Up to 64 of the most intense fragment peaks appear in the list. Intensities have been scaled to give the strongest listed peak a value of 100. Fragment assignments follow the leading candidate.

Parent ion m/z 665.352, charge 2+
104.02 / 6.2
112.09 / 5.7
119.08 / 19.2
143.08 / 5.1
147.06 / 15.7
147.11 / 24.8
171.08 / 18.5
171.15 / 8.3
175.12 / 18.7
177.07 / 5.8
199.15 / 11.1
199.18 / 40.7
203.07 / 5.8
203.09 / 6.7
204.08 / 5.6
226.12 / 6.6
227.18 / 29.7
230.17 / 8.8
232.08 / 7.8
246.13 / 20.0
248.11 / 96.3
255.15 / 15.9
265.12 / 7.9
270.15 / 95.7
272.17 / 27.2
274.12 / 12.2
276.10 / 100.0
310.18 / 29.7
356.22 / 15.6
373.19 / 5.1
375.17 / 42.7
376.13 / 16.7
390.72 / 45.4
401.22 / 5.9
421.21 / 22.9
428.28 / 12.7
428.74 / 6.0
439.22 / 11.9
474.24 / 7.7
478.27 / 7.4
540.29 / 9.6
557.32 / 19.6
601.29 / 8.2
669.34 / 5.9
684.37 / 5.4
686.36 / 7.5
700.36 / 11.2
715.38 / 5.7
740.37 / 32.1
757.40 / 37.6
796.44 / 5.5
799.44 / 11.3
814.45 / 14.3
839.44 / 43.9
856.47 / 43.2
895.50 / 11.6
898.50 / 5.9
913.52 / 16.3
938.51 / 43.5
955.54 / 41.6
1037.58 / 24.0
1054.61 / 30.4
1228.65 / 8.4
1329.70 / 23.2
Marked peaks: 175.12 is y1 +R; 272.17 is y2 +P; 428.28 is y3 +R; 557.32 is y4 +E; 686.36 is y5 +E; 757.40 is y6 +A; 856.47 is y7 +V; 428.74 is y7^2+; 955.54 is y8 +V; 478.27 is y8^2+; 1054.61 is y9 +V; 1228.65 is y10 +C[+71.0371]; 276.10 is b2 +TC[+71.0371]; 375.17 is b3 +V; 474.24 is b4 +V; 255.15 is y2-17; 540.29 is y4-17; 669.34 is y5-17; 740.37 is y6-17; 839.44 is y7-17; 938.51 is y8-17; 1037.58 is y9-17; 248.11 is a2; 1329.70 is prec; 171.15 is int VV-28; 199.15 is int VV; 246.13 is int C[+71.0371]V-28; 274.12 is int C[+71.0371]V; 373.19 is int C[+71.0371]VV; 112.09 is immonium R-17
Suggested sequence: TC[+71.0371]VVVAEERPR
Estimated probability: 99%
Mods: propionamide on C2 | Molecular formula: C55H96N18O18S | Share of listed intensity explained: 58% | Bond coverage: 10 of 10 | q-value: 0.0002 | Precursor neutral mass: 1328.689 Da | Residues whose order the peaks leave open: none

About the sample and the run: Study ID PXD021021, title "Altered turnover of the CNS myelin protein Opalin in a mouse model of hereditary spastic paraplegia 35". The material is from Mus musculus. Experimental condition: material: brain myelin; mixed conditions: wild type and FA2H knockout at 6, 13 and 17 months. Proteolytic enzyme: trypsin. The instrument used was LTQ Orbitrap Velos. Note that fragments of known charge are reported as if singly charged.